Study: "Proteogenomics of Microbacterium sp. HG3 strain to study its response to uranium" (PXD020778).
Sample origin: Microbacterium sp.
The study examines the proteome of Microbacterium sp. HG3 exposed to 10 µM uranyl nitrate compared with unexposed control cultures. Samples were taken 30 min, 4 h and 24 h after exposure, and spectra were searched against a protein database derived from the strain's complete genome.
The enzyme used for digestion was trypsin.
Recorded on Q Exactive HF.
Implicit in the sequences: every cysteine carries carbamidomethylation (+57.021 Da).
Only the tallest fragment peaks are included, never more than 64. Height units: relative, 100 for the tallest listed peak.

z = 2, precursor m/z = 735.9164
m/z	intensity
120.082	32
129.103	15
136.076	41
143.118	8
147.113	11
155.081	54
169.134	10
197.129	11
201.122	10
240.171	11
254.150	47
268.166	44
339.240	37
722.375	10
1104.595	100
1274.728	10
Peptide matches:
- VPGLPTAIADEFLK 90%
Modifications: none; Formula: C69H111N15O20; Calculated monoisotopic mass: 1469.8130 Da; Precursor error: +3.6 ppm; Matched intensity: 74%; Residues whose order the peaks leave open: V1-P2, P5-I8, A9-L13
Peak labels: immonium F 120.082, y1-H2O 129.103, y1 147.113, internal PG 155.081, a2 169.134, b2 197.129, b3 254.150, internal PGL 268.166, y6 722.375, y10 1104.595